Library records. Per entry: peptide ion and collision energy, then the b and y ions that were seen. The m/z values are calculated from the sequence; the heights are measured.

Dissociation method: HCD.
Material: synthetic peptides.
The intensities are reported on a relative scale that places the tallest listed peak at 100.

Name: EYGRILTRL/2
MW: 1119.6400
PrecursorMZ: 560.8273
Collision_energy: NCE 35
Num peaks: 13
132.102 6 y1
288.203 7 y2
293.113 5 b2
389.251 27 y3
414.774 10 y7(2+)
495.280 89 b8(2+)
496.306 100 y8(2+)
502.335 48 y4
506.236 18 b4
615.419 43 y5
619.320 7 b5
732.404 12 b6
833.452 15 b7

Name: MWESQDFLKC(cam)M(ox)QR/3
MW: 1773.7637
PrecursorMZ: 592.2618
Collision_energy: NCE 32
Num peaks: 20
175.119 16 y1
303.178 6 y2
318.127 34 b2
369.673 5 y5(2+)
426.215 3 y6(2+)
447.170 3 b3
450.213 8 y3
499.749 15 y7(2+)
557.263 13 y8(2+)
610.244 37 y4
621.292 12 y9(2+)
664.808 63 y10(2+)
729.329 100 y11(2+)
738.339 34 y5
822.369 51 y12(2+)
851.423 17 y6
998.491 12 y7
1113.518 13 y8
1241.577 2 y9
1328.609 3 y10

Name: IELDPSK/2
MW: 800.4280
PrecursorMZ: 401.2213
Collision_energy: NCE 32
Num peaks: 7
147.113 9 y1
234.145 14 y2
243.134 16 b2
331.198 100 y3
446.225 9 y4
559.309 14 y5
688.351 18 y6

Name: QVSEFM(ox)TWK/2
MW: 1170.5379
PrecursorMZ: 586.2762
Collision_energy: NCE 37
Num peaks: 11
147.113 82 y1
228.134 28 b2
333.192 100 y2
364.675 3 y5(2+)
434.240 87 y3
581.275 36 y4
728.344 77 y5
839.360 10 b7
857.386 15 y6
944.418 56 y7
1043.487 3 y8

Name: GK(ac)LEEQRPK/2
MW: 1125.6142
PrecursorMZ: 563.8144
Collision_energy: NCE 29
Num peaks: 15
147.113 6 y1
228.134 92 b2
329.188 1 y5(2+)
341.218 25 b3
393.709 1 y6(2+)
400.267 35 y3
450.251 26 y7(2+)
470.261 7 b4
528.325 20 y4
535.304 12 y8(2+)
599.304 5 b5
657.368 35 y5
727.362 4 b6
786.410 70 y6
899.495 100 y7

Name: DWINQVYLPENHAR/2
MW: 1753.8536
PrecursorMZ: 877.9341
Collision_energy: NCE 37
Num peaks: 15
175.119 13 y1
246.156 9 y2
302.114 81 b2
383.215 9 y3
415.198 14 b3
497.258 19 y4
529.241 7 b4
626.300 3 y5
657.299 9 b5
723.353 98 y6
836.437 37 y7
999.501 100 y8
1098.569 36 y9
1226.628 16 y10
1340.671 20 y11

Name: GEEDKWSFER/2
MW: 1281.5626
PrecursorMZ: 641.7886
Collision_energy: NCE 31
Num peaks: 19
175.119 19 y1
187.071 33 b2
304.162 5 y2
316.114 5 b3
426.722 12 y6(2+)
431.141 7 b4
451.230 11 y3
484.235 12 y7(2+)
538.262 63 y4
548.757 14 y8(2+)
559.236 5 b5
613.278 4 y9(2+)
724.341 100 y5
745.315 9 b6
832.347 2 b7
852.436 26 y6
967.463 24 y7
1096.506 16 y8
1108.458 1 b9

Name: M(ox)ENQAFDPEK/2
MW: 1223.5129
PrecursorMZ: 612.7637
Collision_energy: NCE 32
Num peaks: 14
147.113 12 y1
276.155 6 y2
277.085 17 b2
373.208 100 y3
391.128 10 b3
488.235 20 y4
519.187 8 b4
590.224 6 b5
635.304 18 y5
706.341 22 y6
834.399 7 y7
852.319 2 b7
948.442 18 y8
1077.485 4 y9

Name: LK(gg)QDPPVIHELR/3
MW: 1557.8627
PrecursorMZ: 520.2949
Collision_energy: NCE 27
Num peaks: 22
175.119 5 y1
277.656 5 y4(2+)
288.203 4 y2
334.198 5 y5(2+)
356.229 11 b2
397.214 6 b6(2+)
417.246 5 y3
432.259 9 y7(2+)
446.748 3 b7(2+)
480.785 100 y8(2+)
484.288 3 b3
538.298 2 y9(2+)
554.305 13 y4
599.315 27 b4
602.328 5 y10(2+)
667.389 12 y5
696.367 5 b5
723.397 5 y11(2+)
766.457 3 y6
863.510 6 y7
892.489 5 b7
960.562 6 y8

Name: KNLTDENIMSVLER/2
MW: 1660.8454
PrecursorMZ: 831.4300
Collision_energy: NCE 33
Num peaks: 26
175.119 73 y1
243.145 32 b2
304.162 16 y2
356.229 35 b3
417.246 30 y3
457.277 11 b4
516.314 14 y4
572.304 30 b5
603.346 51 y5
701.346 11 b6
734.387 84 y6
744.374 5 b13(2+)
767.383 5 y13(2+)
815.389 8 b7
847.471 38 y7
928.473 11 b8
961.514 57 y8
1059.514 3 b9
1090.556 73 y9
1146.546 5 b10
1205.583 76 y10
1245.614 5 b11
1306.631 100 y11
1419.715 59 y12
1487.741 5 b13
1533.758 54 y13